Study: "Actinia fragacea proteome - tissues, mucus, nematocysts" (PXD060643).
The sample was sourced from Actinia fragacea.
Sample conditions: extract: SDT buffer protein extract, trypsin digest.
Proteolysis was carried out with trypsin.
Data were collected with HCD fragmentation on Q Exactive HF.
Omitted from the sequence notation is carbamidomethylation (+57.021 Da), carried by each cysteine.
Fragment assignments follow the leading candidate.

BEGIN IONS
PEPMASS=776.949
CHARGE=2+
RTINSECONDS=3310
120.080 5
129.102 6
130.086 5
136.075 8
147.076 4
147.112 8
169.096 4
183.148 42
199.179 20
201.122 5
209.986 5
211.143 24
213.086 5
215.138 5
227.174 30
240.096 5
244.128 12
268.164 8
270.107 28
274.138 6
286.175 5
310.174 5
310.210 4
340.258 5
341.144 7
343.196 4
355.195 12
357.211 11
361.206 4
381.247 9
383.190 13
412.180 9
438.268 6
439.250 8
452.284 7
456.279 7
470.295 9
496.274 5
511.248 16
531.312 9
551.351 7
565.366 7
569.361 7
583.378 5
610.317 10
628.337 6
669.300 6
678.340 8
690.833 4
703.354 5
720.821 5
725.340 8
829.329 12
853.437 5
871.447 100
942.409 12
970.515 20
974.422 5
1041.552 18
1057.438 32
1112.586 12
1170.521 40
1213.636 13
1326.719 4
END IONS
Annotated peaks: 147.112: y1, 361.206: y3, 531.312: y5, 703.354: y7, 871.447: y9, 970.515: y10, 1041.552: y11, 1112.586: y12, 1213.636: y13, 1326.719: y14, 227.174: b2, 340.258: b3, 583.378: b6, 129.102: y1-H2O, 130.086: y1-NH3, 244.128: y2-H2O, 343.196: y3-H2O, 853.437: y9-H2O, 565.366: b6-H2O, 199.179: a2, 268.164: internal-AVP, 286.175: internal-LTA, 341.144: internal-PAGD, 357.211: internal-LTAA, 412.180: internal-PAGDA, 511.248: internal-PAGDAV
Interpretation: LLLTAAVPAGDAVVDK
Probability correct: 99%
PTMs: none
Molecular formula: C70H121N17O22
Calculated monoisotopic mass: 1551.8872 Da
Matched intensity: 47%
Cleavages seen: 10 of 15
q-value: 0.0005
From protein: Acidic mammalian chitinase-like (LOC116288316, A0A6P8HE76)
Location: 181-196
Measured neutral mass: 1551.883 Da
Order not fixed by the main ion series: P8-A9, G10-D11, A12-V13, V14-D15